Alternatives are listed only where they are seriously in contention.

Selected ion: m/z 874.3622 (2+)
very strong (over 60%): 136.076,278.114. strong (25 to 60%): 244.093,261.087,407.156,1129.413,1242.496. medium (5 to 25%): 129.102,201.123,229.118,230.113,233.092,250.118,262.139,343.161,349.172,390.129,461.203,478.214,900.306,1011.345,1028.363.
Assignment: no confident match

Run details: The sample was sourced from Rattus norvegicus. Sample details: method: nanoLC-MS/MS, data-dependent acquisition, label-free. Protease: trypsin.